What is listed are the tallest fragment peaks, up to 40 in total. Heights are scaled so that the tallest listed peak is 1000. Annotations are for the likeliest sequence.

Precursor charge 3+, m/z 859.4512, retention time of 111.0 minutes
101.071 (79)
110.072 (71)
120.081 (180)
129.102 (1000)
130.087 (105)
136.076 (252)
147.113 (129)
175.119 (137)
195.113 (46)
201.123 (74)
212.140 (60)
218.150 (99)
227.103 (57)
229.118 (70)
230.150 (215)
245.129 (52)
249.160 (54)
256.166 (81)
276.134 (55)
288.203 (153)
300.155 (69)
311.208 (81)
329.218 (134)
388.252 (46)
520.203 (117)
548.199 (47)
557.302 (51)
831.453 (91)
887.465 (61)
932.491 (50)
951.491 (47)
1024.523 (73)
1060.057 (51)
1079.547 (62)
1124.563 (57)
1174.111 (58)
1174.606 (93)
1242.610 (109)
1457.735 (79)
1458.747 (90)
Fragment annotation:
147.113,y1 +K
218.150,y2 +A
388.252,y4 +AV
1079.547,y10
1242.610,y11 +Y
1457.735,y13 +SK
1024.523,y18++
1124.563,y20++ +EA
230.150,b2 +TK
329.218,b3 +V
129.102,y1-H2O
130.087,y1-NH3
201.123,y2-NH3
212.140,b2-H2O
311.208,b3-H2O
887.465,b8-H2O
229.118,int VE
276.134,int FQ
300.155,int VEA
101.071,imm(Q)
120.081,imm(F)
136.076,imm(Y)
1458.747,y13 isotope
Interpretation: TKVEAFQTTISKYFSERGDAVAK 99%
Chemical formula: C115H182N30O37
Precursor error: +1.4 ppm
Bond coverage: 9 of 22
Species: Homo sapiens
Order taken from the database: T1-K2, E4-A5, F6-I10, S11-K12, F14-D19, A20-V21

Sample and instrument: Species: Homo sapiens. Recorded for this sample: material: peripheral blood mononuclear cells; treatment: inflammatory stimulation plus dexamethasone; extract: cytoplasmic proteins. The protein sample was treated with trypsin for digestion. Fragmented by HCD.